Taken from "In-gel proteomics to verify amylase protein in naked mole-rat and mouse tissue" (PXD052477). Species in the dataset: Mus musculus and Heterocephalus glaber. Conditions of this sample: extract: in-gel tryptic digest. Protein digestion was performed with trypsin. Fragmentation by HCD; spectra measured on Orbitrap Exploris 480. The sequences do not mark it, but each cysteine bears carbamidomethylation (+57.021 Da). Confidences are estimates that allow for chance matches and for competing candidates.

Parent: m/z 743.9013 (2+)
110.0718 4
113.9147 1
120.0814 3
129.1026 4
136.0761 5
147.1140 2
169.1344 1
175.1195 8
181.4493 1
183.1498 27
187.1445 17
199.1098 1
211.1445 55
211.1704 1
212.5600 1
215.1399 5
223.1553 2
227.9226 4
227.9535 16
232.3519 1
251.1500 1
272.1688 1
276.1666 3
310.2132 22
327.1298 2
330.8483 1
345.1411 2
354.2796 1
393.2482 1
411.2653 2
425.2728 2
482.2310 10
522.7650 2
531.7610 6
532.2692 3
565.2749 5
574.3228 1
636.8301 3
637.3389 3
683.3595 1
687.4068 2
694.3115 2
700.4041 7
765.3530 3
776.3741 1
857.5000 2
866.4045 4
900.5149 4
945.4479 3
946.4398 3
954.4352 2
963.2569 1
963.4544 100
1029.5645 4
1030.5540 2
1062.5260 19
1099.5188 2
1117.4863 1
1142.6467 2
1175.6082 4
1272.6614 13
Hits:
- TIPIVPTAEFQDR (secure, 99%)
Modifications: none
Precursor error: +3.6 ppm
Matched intensity: 77%
Cleavage: one end was not made by the enzyme
Order taken from the database: T1-I2, F10-D12
Ions assigned:
175.1195 y1 +R
565.2749 y4 +FQD
694.3115 y5 +E
765.3530 y6 +A
866.4045 y7 +T
963.4544 y8 +P
482.2310 y8^2
1062.5260 y9 +V
531.7610 y9^2
1175.6082 y10 +I
1272.6614 y11 +P
636.8301 y11^2
215.1399 b2 +TI
425.2728 b4 +PI
945.4479 y8-H2O
946.4398 y8-NH3
522.7650 y9-H2O^2
187.1445 a2
183.1498 int. IP-CO
199.1098 int. PT
211.1445 int. IP
310.2132 int. PIV
120.0814 Imm-F